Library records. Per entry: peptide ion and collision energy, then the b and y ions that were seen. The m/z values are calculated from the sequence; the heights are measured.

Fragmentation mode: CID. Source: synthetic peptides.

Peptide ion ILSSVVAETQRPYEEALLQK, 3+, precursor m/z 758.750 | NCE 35
[227.175,2] <b2>
[500.308,6] <b5>
[501.340,2] <y4>
[545.793,1] <y9^2>
[592.835,6] <b11^2>
[599.376,4] <b6>
[623.843,6] <y10^2>
[670.413,3] <b7>
[687.872,4] <y11^2>
[701.419,2] <y6>
[738.396,12] <y12^2>
[799.456,2] <b8>
[802.918,13] <y13^2>
[830.462,3] <y7>
[838.436,28] <y14^2>
[887.970,76] <y15^2>
[900.504,2] <b9>
[937.505,10] <y16^2>
[943.997,1] <b17^2>
[981.021,10] <y17^2>
[993.525,1] <y8>
[1000.539,2] <b18^2>
[1024.537,100] <y18^2>
[1028.562,2] <b10>
[1081.079,5] <y19^2>
[1090.578,9] <y9>

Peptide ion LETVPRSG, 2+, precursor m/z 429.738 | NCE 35
[243.134,51] <b2>
[319.172,1] <y3>
[344.182,10] <b3>
[373.196,2] <y7^2>
[392.222,2] <b7^2>
[416.225,52] <y4>
[443.250,10] <b4>
[515.294,11] <y5>
[616.341,100] <y6>
[745.384,2] <y7>

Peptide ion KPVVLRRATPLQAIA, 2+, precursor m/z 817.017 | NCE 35
[325.223,5] <b3>
[402.235,3] <y4>
[424.292,7] <b4>
[425.293,5] <b7^2>
[470.782,2] <y9^2>
[511.335,7] <b9^2>
[537.376,12] <b5>
[548.833,2] <y10^2>
[559.861,9] <b10^2>
[605.375,3] <y11^2>
[612.372,22] <y6>
[616.404,29] <b11^2>
[654.909,10] <y12^2>
[680.433,43] <b12^2>
[693.477,76] <b6>
[704.443,9] <y13^2>
[713.419,10] <y7>
[715.951,78] <b13^2>
[752.970,48] <y14^2>
[772.493,100] <b14^2>
[784.456,9] <y8>
[849.578,16] <b7>
[920.615,12] <b8>
[940.557,36] <y9>
[1021.663,5] <b9>
[1096.659,7] <y10>
[1118.716,3] <b10>
[1209.743,5] <y11>
[1231.800,3] <b11>
[1308.811,5] <y12>

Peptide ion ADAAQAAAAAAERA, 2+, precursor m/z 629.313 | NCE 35
[246.156,5] <y2>
[258.108,4] <b3>
[329.146,5] <b4>
[330.177,1] <y7^2>
[375.199,12] <y3>
[446.236,32] <y4>
[457.204,10] <b5>
[465.244,2] <y10^2>
[500.762,2] <y11^2>
[517.273,32] <y5>
[528.241,16] <b6>
[536.281,4] <y12^2>
[584.789,100] <b13^2>
[588.310,32] <y6>
[593.794,5] <y13^2>
[599.278,20] <b7>
[659.347,29] <y7>
[670.315,21] <b8>
[730.384,30] <y8>
[741.353,24] <b9>
[801.421,26] <y9>
[812.390,22] <b10>
[883.427,10] <b11>
[929.480,12] <y10>
[1000.517,3] <y11>
[1012.469,9] <b12>

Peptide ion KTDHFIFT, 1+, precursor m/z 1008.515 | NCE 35
[380.218,8] <y3>
[482.236,9] <b4>
[629.304,29] <b5>
[664.345,20] <y5>
[742.388,69] <b6>
[779.372,4] <y6>
[880.420,8] <y7>
[889.457,100] <b7>

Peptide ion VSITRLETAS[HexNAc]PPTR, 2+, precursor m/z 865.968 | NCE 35
[276.167,2] <y2>
[373.219,4] <y3>
[401.239,6] <b4>
[470.272,54] <y4>
[486.280,3] <b9^2>
[557.341,37] <b5>
[587.801,3] <y9^2>
[631.335,2] <b10^2>
[665.852,6] <y10^2>
[670.425,11] <b6>
[679.862,4] <b11^2>
[716.376,3] <y11^2>
[760.384,1] <y5>
[772.918,8] <y12^2>
[799.467,100] <b7>
[816.434,8] <y13^2>
[900.515,2] <b8>
[932.468,80] <y7>
[971.552,19] <b9>
[1061.511,12] <y8>
[1174.595,39] <y9>
[1261.663,32] <b10>
[1358.716,2] <b11>
[1431.744,2] <y11>
[1556.817,14] <b13>

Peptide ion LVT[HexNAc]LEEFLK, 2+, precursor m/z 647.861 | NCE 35
[213.160,90] <b2>
[407.265,20] <y3>
[517.287,30] <b3>
[536.308,50] <y4>
[630.371,50] <b4>
[665.350,90] <y5>
[778.435,100] <y6>
[1082.562,100] <y7>

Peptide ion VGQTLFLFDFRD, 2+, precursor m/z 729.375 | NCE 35
[285.156,6] <b3>
[290.146,4] <y2>
[386.203,4] <b4>
[406.701,3] <y6^2>
[437.214,27] <y3>
[499.287,26] <b5>
[536.777,6] <y8^2>
[552.241,29] <y4>
[587.301,4] <y9^2>
[646.356,22] <b6>
[651.330,9] <y10^2>
[662.856,100] <b11^2>
[679.841,11] <y11^2>
[699.310,62] <y5>
[759.440,15] <b7>
[812.394,39] <y6>
[906.508,16] <b8>
[959.462,97] <y7>
[1021.535,14] <b9>
[1072.546,11] <y8>
[1168.604,5] <b10>
[1173.594,13] <y9>

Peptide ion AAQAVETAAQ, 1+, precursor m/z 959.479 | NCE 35
[441.246,3] <b5>
[519.241,3] <y5>
[570.288,8] <b6>
[618.309,2] <y6>
[671.336,11] <b7>
[689.346,2] <y7>
[742.373,66] <b8>
[813.410,100] <b9>
[817.405,3] <y8>

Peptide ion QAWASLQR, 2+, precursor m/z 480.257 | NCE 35
[175.119,15] <y1>
[200.103,8] <b2>
[303.178,38] <y2>
[380.709,38] <y6^2>
[386.182,15] <b3>
[416.262,31] <y3>
[503.294,100] <y4>
[574.331,62] <y5>
[760.410,38] <y6>

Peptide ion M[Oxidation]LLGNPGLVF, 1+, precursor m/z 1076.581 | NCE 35
[374.211,3] <b3>
[532.313,51] <y5>
[545.275,14] <b5>
[642.328,3] <b6>
[646.356,4] <y6>
[699.349,1] <b7>
[703.377,6] <y7>
[812.433,40] <b8>
[816.461,5] <y8>
[911.502,100] <b9>

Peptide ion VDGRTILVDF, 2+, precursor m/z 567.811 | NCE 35
[166.086,5] <y1>
[215.103,7] <b2>
[281.113,57] <y2>
[378.224,5] <b7^2>
[380.182,11] <y3>
[428.225,10] <b4>
[460.764,1] <y8^2>
[485.272,45] <b9^2>
[493.266,9] <y4>
[518.277,4] <y9^2>
[529.273,3] <b5>
[642.357,14] <b6>
[707.397,1] <y6>
[755.441,36] <b7>
[854.509,100] <b8>
[920.520,3] <y8>
[969.536,12] <b9>

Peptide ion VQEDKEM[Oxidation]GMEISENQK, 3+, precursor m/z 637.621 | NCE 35
[228.134,8] <b2>
[357.177,3] <b3>
[359.690,2] <y6^2>
[389.214,5] <y3>
[438.692,2] <b7^2>
[467.203,2] <b8^2>
[472.204,2] <b4>
[518.257,11] <y4>
[532.723,10] <b9^2>
[591.760,3] <y10^2>
[597.244,31] <b10^2>
[600.299,3] <b5>
[605.289,47] <y5>
[653.786,12] <b11^2>
[697.302,3] <b12^2>
[718.373,22] <y6>
[720.329,3] <y12^2>
[729.341,2] <b6>
[761.824,4] <b13^2>
[777.842,12] <y13^2>
[818.845,2] <b14^2>
[842.364,100] <y14^2>
[847.416,19] <y7>
[876.377,2] <b7>
[882.874,5] <b15^2>
[906.393,5] <y15^2>
[933.398,2] <b8>
[1035.478,3] <y9>
[1064.439,3] <b9>
[1193.481,3] <b10>